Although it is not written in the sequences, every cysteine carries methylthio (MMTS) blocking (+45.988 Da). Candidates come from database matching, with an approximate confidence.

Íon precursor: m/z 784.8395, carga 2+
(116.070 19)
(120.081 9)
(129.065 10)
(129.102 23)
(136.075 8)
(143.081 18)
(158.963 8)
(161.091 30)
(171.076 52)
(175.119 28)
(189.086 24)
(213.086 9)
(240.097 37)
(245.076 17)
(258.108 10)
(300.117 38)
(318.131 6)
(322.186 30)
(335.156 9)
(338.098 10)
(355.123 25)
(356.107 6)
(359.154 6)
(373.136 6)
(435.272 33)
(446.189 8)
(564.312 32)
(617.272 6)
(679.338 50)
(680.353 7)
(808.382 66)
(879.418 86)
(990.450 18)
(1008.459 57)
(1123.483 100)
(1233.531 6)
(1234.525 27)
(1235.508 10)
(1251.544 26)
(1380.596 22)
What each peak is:
175.119  y1
322.186  y2
435.272  y3
564.312  y4
679.338  y5
808.382  y6
879.418  y7
1008.459  y8
1123.483  y9
1251.544  y10
1380.596  y11
189.086  b2
318.131  b3
446.189  b4
990.450  y8-18
1233.531  y10-18
1234.525  y10-17
617.272  y10-18^2
171.076  b2-18
300.117  b3-18
161.091  a2
240.097  internal EQ-18
245.076  internal DE
258.108  internal EQ
355.123  internal EQD-18
359.154  internal TEQ
373.136  internal EQD
120.081  immonium F
Proposed peptides:
#1 STEQDEAEDEIFR (prob. 99%)
Error: +0.4 ppm
Explained intensity: 86%
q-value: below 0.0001
Taxon: Saccharomyces cerevisiae
Precursor neutral mass: 1567.664 Da
Residues the ladder does not order: S1-T2

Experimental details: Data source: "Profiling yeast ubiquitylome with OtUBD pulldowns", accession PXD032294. Species sampled: Saccharomyces cerevisiae. Recorded for this sample: material: whole cell lysate, affinity pulldown eluate; medium: YPD; time: mid-exponential phase. The peptides come from proteins digested with trypsin. Analysis was carried out on Q Exactive.